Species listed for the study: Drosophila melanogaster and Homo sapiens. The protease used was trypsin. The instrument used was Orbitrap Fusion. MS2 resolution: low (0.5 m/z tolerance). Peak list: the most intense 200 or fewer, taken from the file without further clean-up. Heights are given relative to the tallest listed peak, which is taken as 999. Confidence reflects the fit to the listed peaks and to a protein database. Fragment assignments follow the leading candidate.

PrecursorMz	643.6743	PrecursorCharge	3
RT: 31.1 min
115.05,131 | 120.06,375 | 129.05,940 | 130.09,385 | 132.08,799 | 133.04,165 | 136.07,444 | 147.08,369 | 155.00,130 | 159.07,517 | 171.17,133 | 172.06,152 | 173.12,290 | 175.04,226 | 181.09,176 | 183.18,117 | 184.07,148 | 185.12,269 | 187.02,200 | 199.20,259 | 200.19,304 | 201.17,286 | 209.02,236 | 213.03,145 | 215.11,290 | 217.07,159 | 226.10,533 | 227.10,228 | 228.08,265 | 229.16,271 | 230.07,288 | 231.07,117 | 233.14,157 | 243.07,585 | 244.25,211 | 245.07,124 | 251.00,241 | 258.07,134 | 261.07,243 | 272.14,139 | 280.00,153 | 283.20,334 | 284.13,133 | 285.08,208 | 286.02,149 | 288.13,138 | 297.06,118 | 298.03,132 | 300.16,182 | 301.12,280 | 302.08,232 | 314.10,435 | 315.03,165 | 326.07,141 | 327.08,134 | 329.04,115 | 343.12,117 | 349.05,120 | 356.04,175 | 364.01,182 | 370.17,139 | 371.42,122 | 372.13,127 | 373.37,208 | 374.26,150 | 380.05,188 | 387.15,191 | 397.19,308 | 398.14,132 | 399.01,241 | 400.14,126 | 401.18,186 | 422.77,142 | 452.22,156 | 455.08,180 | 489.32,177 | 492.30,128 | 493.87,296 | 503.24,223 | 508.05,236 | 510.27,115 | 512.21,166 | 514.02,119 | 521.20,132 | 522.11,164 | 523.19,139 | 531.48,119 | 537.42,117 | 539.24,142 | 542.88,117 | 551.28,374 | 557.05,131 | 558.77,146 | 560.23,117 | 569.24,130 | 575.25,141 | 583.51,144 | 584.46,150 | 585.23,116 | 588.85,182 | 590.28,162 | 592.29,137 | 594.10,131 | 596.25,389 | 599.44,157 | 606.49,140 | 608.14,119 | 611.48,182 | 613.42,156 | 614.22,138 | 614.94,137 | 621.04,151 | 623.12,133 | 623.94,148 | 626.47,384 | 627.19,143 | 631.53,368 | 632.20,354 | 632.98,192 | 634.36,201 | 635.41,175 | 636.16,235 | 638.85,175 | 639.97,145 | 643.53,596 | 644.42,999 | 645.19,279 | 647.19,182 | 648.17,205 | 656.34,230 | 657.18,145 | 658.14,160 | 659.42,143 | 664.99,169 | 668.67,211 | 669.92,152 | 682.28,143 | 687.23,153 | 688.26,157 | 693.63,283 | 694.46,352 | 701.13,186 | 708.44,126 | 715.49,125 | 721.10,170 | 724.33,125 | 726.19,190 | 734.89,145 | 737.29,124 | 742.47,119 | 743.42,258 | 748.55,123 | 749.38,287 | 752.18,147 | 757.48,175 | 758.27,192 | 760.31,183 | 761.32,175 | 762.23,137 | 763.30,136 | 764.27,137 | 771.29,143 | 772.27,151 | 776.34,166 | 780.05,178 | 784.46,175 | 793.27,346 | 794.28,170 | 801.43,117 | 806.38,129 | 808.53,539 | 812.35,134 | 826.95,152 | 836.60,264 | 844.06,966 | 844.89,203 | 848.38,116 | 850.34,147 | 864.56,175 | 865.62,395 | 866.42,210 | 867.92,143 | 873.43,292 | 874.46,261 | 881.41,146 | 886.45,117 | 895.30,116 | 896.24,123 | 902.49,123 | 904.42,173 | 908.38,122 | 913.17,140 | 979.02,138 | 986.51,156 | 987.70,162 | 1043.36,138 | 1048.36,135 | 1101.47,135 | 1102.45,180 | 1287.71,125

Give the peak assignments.
* 147.08 = y1
* 261.07 = y2
* 503.24 = y4
* 631.53 = y5
* 760.31 = y6
* 873.43 = y7
* 986.51 = y8
* 493.87 = y8^2+
* 1101.47 = y9
* 551.28 = y9^2+
* 1287.71 = y10
* 808.53 = y13^2+
* 844.06 = y14^2+
* 243.07 = b2
* 314.10 = b3
* 129.05 = y1-H2O
* 397.19 = b4-H2O
* 215.11 = a2
* 159.07 = Imm-W

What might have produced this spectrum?
NQATQVWDILEKELNK (confidence 99%)

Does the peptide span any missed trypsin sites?
The missed-cleavage count is 1, with no cut after K12.

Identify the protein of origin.
CG12909 protein (CG12909, A0AP71, Drosophila melanogaster), residues 135 to 150 (not unique: other genes encoding it, 1).

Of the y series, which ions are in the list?
y1, y2, y4, y5, y6, y7, y8, y9, y10, y13 and y14.